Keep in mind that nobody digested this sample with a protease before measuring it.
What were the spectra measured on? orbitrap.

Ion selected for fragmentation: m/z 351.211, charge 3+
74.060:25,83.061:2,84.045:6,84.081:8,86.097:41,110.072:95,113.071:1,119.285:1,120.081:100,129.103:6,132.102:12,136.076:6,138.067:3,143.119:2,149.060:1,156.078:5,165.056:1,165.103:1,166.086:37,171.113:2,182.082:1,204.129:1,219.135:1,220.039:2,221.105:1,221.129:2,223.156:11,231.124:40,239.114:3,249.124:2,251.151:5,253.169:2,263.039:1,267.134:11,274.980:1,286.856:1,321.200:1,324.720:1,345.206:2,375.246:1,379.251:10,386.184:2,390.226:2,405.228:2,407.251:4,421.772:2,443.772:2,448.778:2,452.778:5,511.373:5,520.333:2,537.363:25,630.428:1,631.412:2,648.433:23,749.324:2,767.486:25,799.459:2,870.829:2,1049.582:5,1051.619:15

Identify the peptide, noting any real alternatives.
HIRIKHTF
Estimated probability: 99%
Runners-up: -

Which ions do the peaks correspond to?
166.09 y(1)
267.13 y(2)
251.15 b(2)
407.25 b(3)
204.13 b(3)^2
520.33 b(4)
648.43 b(5)
324.72 b(5)^2
443.77 b(7)^2
249.12 y(2)-H2O
386.18 y(3)-H2O
448.78 y(7)-H2O^2
390.23 b(3)-NH3
767.49 b(6)-H2O
223.16 a(2)
345.21 parent-H2O^3
1051.62 parent
221.11 HT-H2O internal
239.11 HT internal
511.37 IRIK internal
74.06 immonium T
84.08 immonium K-NH3
86.10 immonium L/I
110.07 immonium H
120.08 immonium F

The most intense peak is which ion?
At m/z 120.081: immonium F, corresponding to the immonium ion of phenylalanine.

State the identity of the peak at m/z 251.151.
mz=251.151; ion=b(2); description=the first 2 residues (HI), charge 1+

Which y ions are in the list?
y1 and y2.

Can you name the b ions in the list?
b2, b3, b4, b5 and b7.